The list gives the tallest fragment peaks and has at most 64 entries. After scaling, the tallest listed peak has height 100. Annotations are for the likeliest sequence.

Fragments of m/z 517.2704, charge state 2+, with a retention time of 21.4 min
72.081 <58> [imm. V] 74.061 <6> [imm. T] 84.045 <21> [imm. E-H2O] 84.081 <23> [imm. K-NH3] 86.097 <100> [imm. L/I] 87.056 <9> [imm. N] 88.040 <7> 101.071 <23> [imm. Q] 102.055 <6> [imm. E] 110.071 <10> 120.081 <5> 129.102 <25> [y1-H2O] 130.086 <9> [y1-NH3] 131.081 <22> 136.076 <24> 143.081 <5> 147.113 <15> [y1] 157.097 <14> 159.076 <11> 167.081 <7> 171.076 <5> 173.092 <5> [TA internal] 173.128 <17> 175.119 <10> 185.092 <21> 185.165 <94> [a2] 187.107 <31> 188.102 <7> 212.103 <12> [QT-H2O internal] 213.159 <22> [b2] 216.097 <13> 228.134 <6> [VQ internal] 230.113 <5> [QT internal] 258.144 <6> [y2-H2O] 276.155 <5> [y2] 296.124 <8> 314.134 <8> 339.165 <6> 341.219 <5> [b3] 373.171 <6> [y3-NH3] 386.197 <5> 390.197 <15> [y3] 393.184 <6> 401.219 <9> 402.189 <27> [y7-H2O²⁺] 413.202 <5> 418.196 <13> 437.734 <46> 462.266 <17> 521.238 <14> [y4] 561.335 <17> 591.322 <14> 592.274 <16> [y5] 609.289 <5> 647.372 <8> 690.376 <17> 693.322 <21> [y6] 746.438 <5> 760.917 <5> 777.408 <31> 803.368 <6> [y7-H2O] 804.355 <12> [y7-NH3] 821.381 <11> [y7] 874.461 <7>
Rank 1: LVQTAMNEK [99%]
PTMs: none; Monoisotopic mass: 1032.5274 Da; Error: -1.1 ppm; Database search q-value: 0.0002; Source protein: ATP-dependent 6-phosphofructokinase (PFKL, A0A671Z490); Position in protein: 359-367; Species: Sparus aurata; Neutral mass: 1032.526 Da

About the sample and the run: Origin (species): Sparus aurata. Experimental condition: material: skin mucus; treatment: hypoxia. The sample was digested using trypsin. Run on Q Exactive.